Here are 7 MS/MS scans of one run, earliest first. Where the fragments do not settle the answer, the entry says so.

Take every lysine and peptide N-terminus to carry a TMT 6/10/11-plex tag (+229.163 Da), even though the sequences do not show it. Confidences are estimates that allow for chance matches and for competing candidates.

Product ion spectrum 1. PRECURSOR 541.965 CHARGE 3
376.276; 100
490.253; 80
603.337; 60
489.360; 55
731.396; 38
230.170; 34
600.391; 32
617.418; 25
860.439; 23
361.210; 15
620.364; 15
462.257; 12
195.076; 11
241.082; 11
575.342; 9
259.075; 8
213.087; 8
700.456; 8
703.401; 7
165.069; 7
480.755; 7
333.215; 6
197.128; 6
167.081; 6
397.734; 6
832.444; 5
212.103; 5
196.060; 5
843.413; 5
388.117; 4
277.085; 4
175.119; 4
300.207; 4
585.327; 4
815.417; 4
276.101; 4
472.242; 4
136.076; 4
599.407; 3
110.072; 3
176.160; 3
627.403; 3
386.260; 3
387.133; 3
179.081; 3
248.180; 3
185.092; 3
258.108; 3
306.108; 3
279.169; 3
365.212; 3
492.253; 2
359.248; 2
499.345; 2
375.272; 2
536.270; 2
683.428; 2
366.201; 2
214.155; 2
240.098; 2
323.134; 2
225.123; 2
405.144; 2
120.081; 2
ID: MEIQEM[Oxidation]QLK - possible; or MELQEM[Oxidation]QLK - possible
Annotation (first sequence):
* 230.170 = intact tag
* 240.098 = internal QE-18
* 258.108 = internal QE
* 259.075 = internal EM[Oxidation]-18
* 276.101 = internal M[Oxidation]Q
* 277.085 = internal EM[Oxidation]
* 333.215 = a1
* 359.248 = y1-17
* 361.210 = b1
* 376.276 = y1
* 387.133 = internal QEM[Oxidation]-18
* 405.144 = internal QEM[Oxidation]
* 462.257 = a2
* 472.242 = b2-18
* 489.360 = y2
* 490.253 = b2
* 575.342 = a3
* 585.327 = b3-18
* 599.407 = y3-18
* 600.391 = y3-17
* 603.337 = b3
* 617.418 = y3
* 700.456 = y4-64
* 703.401 = a4
* 731.396 = b4
* 832.444 = a5
* 843.413 = b5-17
* 860.439 = b5

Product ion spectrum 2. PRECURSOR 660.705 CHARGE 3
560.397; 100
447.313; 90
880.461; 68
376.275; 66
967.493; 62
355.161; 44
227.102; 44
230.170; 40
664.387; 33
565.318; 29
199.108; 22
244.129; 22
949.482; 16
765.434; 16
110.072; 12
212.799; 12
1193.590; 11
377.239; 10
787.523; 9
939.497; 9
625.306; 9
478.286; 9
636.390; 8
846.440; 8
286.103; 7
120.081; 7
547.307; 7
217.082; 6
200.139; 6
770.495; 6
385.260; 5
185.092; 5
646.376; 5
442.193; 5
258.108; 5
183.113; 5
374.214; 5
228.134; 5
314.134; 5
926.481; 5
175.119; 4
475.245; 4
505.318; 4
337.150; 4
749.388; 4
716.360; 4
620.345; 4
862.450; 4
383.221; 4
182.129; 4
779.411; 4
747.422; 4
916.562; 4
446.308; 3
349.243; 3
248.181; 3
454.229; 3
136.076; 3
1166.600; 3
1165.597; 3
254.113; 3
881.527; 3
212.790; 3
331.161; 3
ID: FTSVTDSPEQVLAK - confident
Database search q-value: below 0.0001 | Protein's organism: Equus caballus
Annotation:
* 120.081 = immonium F
* 185.092 = internal SP
* 199.108 = internal PE-28
* 200.139 = internal QV-28
* 217.082 = internal TD
* 227.102 = internal PE
* 228.134 = internal QV
* 230.170 = intact tag
* 258.108 = internal EQ
* 314.134 = internal SPE
* 337.150 = internal PEQ-18
* 349.243 = a1
* 355.161 = internal PEQ
* 376.275 = y1
* 377.239 = b1
* 442.193 = internal SPEQ
* 447.313 = y2
* 454.229 = internal PEQV
* 478.286 = b2
* 547.307 = b3-18
* 560.397 = y3
* 565.318 = b3
* 636.390 = a4
* 646.376 = b4-18
* 664.387 = b4
* 747.422 = b5-18
* 765.434 = b5
* 770.495 = y5-17
* 787.523 = y5
* 862.450 = b6-18
* 880.461 = b6
* 916.562 = y6
* 939.497 = a7
* 949.482 = b7-18
* 967.493 = b7
* 1165.597 = a9
* 1166.600 = a9 M+1
* 1193.590 = b9

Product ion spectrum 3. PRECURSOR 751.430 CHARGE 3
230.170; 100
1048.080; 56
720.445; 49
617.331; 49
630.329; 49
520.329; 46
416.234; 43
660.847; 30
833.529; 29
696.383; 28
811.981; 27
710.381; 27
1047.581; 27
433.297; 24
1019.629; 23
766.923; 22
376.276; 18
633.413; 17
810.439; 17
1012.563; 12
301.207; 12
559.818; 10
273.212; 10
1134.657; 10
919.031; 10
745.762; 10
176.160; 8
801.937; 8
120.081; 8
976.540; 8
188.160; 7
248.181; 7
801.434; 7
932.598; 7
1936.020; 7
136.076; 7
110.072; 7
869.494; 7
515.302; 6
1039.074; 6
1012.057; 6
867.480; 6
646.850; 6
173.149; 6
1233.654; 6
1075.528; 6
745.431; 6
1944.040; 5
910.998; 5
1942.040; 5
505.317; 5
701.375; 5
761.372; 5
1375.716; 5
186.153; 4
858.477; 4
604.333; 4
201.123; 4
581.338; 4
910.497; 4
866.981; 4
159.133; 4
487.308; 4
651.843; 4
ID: ADVDMKDSVISLSGK - confident
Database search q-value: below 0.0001 | Protein's organism: Equus caballus
Annotation:
* 201.123 = internal IS
* 230.170 = intact tag
* 273.212 = a1
* 301.207 = b1
* 376.276 = y1
* 416.234 = b2
* 433.297 = y2
* 487.308 = a3
* 515.302 = b3
* 520.329 = y3
* 559.818 = b6(2+)
* 604.333 = internal DMK
* 617.331 = b7(2+)
* 630.329 = b4
* 633.413 = y4
* 651.843 = b8-18(2+)
* 660.847 = b8(2+)
* 701.375 = b9-18(2+)
* 710.381 = b9(2+)
* 720.445 = y5
* 745.431 = precursor-18(3+)
* 745.762 = precursor-17(3+)
* 761.372 = b5
* 766.923 = b10(2+)
* 801.434 = b11-18(2+)
* 801.937 = b11-18(2+) M+1
* 810.439 = b11(2+)
* 811.981 = y11(2+)
* 833.529 = y6
* 866.981 = b12(2+)
* 867.480 = b12(2+) M+1
* 869.494 = y12(2+)
* 910.497 = b13(2+)
* 910.998 = b13(2+) M+1
* 919.031 = y13(2+)
* 932.598 = y7
* 976.540 = y14(2+)
* 1019.629 = y8
* 1134.657 = y9
* 1233.654 = b7

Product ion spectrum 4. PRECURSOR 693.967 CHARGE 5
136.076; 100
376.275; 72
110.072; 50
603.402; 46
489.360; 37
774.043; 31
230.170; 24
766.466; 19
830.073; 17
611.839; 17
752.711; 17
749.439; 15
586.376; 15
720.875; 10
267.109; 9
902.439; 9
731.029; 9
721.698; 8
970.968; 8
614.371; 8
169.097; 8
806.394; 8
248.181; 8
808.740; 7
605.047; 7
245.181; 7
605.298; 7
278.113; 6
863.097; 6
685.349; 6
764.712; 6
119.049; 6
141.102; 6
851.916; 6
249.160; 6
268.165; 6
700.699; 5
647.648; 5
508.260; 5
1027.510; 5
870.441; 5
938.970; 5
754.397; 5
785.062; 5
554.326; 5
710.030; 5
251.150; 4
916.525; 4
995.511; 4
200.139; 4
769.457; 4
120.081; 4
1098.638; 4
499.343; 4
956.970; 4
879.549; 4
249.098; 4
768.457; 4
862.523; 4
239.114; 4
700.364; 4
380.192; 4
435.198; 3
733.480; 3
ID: YDKIEDM[Oxidation]AMMTHLHEPAVLYNLK - probable
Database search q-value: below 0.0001
Annotation:
* 110.072 = immonium H
* 136.076 = immonium Y
* 141.102 = internal PA-28
* 169.097 = internal PA
* 230.170 = intact tag
* 239.114 = internal TH
* 245.181 = y2(2+)
* 249.098 = internal HE-18
* 251.150 = internal HL
* 267.109 = internal HE
* 268.165 = internal PAV
* 278.113 = internal YN
* 376.275 = y1
* 380.192 = internal LHE
* 435.198 = internal HEPA
* 489.360 = y2
* 508.260 = b2
* 554.326 = b5(2+)
* 586.376 = y3-17
* 603.402 = y3
* 611.839 = b6(2+)
* 647.648 = b12(3+)
* 720.875 = b8(2+)
* 731.029 = b14(3+)
* 749.439 = y4-17
* 766.466 = y4
* 774.043 = b15(3+)
* 806.394 = b16(3+)
* 830.073 = b17(3+)
* 851.916 = b10(2+)
* 862.523 = y5-17
* 863.097 = b18(3+)
* 879.549 = y5
* 902.439 = b11(2+)
* 970.968 = b12(2+)
* 1027.510 = b13(2+)

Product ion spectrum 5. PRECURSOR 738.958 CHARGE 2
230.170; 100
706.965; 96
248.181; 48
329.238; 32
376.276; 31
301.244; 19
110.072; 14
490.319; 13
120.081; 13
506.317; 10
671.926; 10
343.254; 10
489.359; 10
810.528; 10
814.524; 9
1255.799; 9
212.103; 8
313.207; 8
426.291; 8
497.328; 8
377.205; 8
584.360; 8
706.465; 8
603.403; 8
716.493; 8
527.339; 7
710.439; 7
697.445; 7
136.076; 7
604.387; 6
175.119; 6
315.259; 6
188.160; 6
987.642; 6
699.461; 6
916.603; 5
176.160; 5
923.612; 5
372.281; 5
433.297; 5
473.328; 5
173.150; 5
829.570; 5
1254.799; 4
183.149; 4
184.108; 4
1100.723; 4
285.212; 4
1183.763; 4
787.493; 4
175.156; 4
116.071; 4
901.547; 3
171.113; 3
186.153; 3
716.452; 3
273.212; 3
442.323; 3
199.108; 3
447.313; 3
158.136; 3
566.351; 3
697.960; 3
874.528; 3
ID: M[Oxidation]LASILINK - probable
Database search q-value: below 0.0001 | Protein's organism: Equus caballus
Annotation:
* 230.170 = intact tag
* 376.276 = y1
* 377.205 = b1
* 426.291 = b2-64
* 490.319 = y2
* 497.328 = b3-64
* 584.360 = b4-64
* 603.403 = y3
* 697.445 = b5-64
* 699.461 = y4-17
* 706.965 = precursor-64(2+)
* 716.493 = y4
* 810.528 = b6-64
* 829.570 = y5
* 874.528 = b6
* 916.603 = y6
* 923.612 = b7-64
* 1100.723 = y8
Further peaks fit a co-eluting peptide: LYPIANGNNQSPIDIK/3 at m/z 739.08, with y2 489.359, b2 506.317, y3 604.387, b4 716.452, b5 787.493, y5 814.524, b6 901.547

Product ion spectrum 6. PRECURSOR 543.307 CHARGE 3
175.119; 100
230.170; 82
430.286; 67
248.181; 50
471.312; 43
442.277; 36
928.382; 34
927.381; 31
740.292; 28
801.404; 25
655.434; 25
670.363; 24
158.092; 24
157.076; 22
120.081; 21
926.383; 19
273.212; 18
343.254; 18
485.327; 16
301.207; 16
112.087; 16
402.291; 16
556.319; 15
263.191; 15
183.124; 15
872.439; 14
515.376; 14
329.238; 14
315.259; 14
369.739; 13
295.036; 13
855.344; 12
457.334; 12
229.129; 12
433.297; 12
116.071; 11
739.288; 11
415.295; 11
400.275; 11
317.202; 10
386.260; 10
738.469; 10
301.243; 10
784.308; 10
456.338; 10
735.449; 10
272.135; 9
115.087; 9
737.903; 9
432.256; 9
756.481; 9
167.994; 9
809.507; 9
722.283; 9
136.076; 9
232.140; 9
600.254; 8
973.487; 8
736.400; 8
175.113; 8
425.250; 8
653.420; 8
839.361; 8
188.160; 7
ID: VAAALTAMNNPLGR - confident
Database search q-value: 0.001 | Protein's organism: Equus caballus
Annotation:
* 112.087 = immonium R-17
* 158.092 = y1-17
* 175.119 = y1
* 230.170 = intact tag
* 232.140 = y2
* 301.243 = a1
* 329.238 = b1
* 400.275 = b2
* 425.250 = y4-17
* 442.277 = y4
* 471.312 = b3
* 556.319 = y5
* 655.434 = b5
* 670.363 = y6
* 738.469 = b6-18
* 756.481 = b6
* 801.404 = y7
* 809.507 = b7-18
* 872.439 = y8
* 973.487 = y9

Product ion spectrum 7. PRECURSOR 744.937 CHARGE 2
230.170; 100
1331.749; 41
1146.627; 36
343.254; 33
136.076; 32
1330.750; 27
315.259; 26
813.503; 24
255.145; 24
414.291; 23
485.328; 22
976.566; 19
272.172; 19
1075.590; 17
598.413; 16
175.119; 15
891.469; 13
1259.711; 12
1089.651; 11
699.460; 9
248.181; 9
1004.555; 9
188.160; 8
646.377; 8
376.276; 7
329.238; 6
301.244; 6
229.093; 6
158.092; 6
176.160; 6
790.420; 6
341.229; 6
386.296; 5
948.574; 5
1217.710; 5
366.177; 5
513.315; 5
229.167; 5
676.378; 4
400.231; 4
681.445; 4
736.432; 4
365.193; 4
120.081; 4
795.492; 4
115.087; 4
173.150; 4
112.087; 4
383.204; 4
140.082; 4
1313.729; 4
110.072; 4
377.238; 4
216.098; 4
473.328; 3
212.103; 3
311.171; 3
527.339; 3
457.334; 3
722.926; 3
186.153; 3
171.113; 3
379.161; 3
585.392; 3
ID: LAALTNYLQPR - confident
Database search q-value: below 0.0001 | Protein's organism: Equus caballus
Annotation:
* 112.087 = immonium R-17
* 136.076 = immonium Y
* 158.092 = y1-17
* 175.119 = y1
* 216.098 = internal TN
* 230.170 = intact tag
* 255.145 = y2-17
* 272.172 = y2
* 315.259 = a1
* 343.254 = b1
* 379.161 = internal TNY
* 383.204 = y3-17
* 386.296 = a2
* 400.231 = y3
* 414.291 = b2
* 457.334 = a3
* 485.328 = b3
* 513.315 = y4
* 598.413 = b4
* 676.378 = y5
* 681.445 = b5-18
* 699.460 = b5
* 736.432 = precursor-17(2+)
* 790.420 = y6
* 795.492 = b6-18
* 813.503 = b6
* 891.469 = y7
* 948.574 = a7
* 976.566 = b7
* 1004.555 = y8
* 1075.590 = y9
* 1089.651 = b8
* 1146.627 = y10
* 1217.710 = b9

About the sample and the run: This one is from Equus caballus. Sample conditions: strain: Warmblood; material: gluteus medius muscle; mixed groups: myofibrillar myopathy and control horses in one TMT10 set; extract: RIPA buffer protein extract, tryptic peptides. The proteins had been digested by trypsin. For these measurements the instrument was Q Exactive HF.